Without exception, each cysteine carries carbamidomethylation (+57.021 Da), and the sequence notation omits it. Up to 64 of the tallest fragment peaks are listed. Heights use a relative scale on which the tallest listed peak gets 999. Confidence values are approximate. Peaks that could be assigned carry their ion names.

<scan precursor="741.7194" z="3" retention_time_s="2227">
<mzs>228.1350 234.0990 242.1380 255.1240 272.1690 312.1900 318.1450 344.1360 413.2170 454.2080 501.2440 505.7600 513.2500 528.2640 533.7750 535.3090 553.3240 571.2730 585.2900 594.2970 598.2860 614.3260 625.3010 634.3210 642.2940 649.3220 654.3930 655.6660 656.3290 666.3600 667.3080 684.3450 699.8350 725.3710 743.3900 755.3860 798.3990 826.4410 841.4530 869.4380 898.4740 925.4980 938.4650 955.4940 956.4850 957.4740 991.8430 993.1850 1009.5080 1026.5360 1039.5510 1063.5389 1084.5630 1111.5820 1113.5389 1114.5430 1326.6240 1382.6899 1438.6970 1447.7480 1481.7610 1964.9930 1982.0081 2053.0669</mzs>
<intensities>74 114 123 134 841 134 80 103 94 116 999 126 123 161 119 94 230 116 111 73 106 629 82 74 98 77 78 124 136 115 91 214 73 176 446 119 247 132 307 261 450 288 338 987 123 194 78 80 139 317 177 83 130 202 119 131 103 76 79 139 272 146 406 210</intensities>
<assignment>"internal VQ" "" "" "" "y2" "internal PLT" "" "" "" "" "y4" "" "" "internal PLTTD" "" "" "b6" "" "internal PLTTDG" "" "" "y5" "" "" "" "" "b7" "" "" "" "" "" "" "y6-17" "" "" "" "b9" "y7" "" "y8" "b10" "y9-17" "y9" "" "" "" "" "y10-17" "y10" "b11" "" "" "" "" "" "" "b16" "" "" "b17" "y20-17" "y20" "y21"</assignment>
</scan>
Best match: GIAPLTTDGVNASAGGVQINDPR - 99%
Mods: none | Elemental formula: C93H155N29O34 | Theoretical neutral mass: 2222.1291 Da | Precursor mass error: +3.3 ppm | Explained intensity: 60% | Observed mass: 2222.136 Da | Cleavage: one end was not made by the enzyme | Residues whose order the peaks leave open: G1-I2, P4-T6, D8-G9, A12-S13, N20-D21, P22-R23

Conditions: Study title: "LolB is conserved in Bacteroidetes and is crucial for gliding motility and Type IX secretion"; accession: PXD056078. The material is from Flavobacterium johnsoniae. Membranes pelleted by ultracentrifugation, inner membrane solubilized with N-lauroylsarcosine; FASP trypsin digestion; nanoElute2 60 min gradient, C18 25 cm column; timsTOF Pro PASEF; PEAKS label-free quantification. Digestion of the proteins employed trypsin. What were the spectra measured on? timsTOF Pro.